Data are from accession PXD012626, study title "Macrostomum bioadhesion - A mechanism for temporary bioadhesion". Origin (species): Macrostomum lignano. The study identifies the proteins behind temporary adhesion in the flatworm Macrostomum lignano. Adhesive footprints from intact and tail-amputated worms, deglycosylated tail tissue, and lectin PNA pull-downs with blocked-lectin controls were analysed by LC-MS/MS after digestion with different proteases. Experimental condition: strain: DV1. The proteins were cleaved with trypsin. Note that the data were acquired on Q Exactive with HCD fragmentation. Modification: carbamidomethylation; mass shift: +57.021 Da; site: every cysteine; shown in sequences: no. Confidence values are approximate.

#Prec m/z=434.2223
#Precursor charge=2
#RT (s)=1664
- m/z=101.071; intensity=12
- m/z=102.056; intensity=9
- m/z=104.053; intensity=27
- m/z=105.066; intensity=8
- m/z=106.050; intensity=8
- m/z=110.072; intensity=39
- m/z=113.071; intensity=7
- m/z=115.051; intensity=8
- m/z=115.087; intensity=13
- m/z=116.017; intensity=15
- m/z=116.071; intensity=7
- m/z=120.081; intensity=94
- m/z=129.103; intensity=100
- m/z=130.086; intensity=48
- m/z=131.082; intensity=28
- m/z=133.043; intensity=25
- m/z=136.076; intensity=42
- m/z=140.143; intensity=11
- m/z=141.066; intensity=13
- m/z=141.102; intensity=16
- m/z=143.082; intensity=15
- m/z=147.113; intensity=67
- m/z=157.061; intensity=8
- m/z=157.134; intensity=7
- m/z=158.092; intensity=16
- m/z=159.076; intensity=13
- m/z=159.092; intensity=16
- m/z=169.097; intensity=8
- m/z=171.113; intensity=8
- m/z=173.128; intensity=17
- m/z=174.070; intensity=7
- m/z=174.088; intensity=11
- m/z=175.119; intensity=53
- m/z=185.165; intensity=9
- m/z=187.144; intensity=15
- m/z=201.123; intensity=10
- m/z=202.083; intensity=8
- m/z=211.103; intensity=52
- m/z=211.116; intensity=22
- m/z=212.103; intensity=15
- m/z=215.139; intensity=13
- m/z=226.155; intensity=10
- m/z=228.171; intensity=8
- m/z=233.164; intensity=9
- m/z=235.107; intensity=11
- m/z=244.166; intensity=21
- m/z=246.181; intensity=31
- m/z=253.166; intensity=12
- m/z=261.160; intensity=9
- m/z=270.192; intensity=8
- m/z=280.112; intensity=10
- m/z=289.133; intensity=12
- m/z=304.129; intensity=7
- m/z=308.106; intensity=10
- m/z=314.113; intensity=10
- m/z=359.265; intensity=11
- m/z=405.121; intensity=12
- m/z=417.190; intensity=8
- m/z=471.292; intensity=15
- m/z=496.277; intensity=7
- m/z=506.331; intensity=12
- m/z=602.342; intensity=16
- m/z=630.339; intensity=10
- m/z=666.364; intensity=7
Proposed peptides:
- NSCFLVK [99%]
Modifications: only the fixed ones; Formula: C38H62N10O11S; Calculated monoisotopic mass: 866.4320 Da; Error: -2.3 ppm; Backbone bonds with an ion: 5 of 6; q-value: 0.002
Interpreted peaks:
ion	m/z
y1-18	129.103
F immonium	120.081
y1	147.113
y1-17	130.086
y2	246.181
C(cam) immonium	133.043
y4	506.331
a2	174.088
y3	359.265
b2	202.083
y2-18	228.171
y5	666.364